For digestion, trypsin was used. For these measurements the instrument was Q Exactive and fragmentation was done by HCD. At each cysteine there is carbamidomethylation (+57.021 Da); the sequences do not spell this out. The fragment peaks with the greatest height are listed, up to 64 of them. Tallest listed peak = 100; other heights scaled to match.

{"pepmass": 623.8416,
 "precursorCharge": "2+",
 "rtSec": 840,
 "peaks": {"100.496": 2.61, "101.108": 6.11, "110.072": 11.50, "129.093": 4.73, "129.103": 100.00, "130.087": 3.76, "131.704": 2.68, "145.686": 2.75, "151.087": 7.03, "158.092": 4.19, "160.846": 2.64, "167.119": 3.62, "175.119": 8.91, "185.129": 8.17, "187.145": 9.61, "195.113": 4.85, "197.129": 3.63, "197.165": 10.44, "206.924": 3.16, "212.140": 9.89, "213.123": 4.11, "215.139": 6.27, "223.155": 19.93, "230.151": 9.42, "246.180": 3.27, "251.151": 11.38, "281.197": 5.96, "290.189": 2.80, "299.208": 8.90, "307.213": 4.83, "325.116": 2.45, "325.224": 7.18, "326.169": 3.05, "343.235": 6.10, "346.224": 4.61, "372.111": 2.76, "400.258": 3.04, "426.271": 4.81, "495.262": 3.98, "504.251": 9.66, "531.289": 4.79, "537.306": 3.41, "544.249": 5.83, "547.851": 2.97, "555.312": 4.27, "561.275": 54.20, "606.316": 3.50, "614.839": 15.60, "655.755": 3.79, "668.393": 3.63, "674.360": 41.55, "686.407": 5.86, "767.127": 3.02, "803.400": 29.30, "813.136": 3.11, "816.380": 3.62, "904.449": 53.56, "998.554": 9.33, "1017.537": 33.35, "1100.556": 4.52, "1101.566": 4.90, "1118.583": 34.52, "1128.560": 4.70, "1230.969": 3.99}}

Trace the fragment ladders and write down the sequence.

With m/z 623.8416 and charge 2+, the precursor has a neutral mass of 1245.669 Da.

y ladder as read from the C-terminus, with water plus a proton (19.018) as the base:
y1 175.119: +156.101 = R
y? 504.251: +329.132 = a gap, left open
y? 561.275: +57.024 = G
y? 674.360: +113.085 = L/I
y? 803.400: +129.040 = E
y? 904.449: +101.049 = T
y? 1017.537: +113.088 = L/I
y? 1118.583: +101.046 = T
What remains between the final y ion and the whole peptide (MH+)? 128.09 = K

b ions: N-terminus first, starting mass one proton (1.007):
b2 230.151: +229.144 = possibly K + T
b3 343.235: +113.084 = L/I
b? 686.407: +343.172 = a gap, left open

From these steps alone: KTLTELG[329.132 Da]R. Read L as L or I.

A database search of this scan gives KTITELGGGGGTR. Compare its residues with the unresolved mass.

GGGGT accounts for the 329.132 gap (calc. 329.134).
Total: 1245.668 Da calculated, 1245.669 Da from the precursor.

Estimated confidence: 99%
Ions assigned: 101.108: a1 | 158.092: y1-NH3 | 175.119: y1 | 187.145: int TI-CO | 197.129: int TI-H2O | 212.140: b2-H2O | 213.123: b2-NH3 | 215.139: int TI | 230.151: b2 | 325.224: b3-H2O | 343.235: b3 | 426.271: b4-H2O | 504.251: y6 | 544.249: y7-NH3 | 555.312: b5-H2O | 561.275: y7 | 614.839: precursor-H2O^2 | 668.393: b6-H2O | 674.360: y8 | 686.407: b6 | 803.400: y9 | 904.449: y10 | 1017.537: y11 | 1101.566: y12-NH3 | 1118.583: y12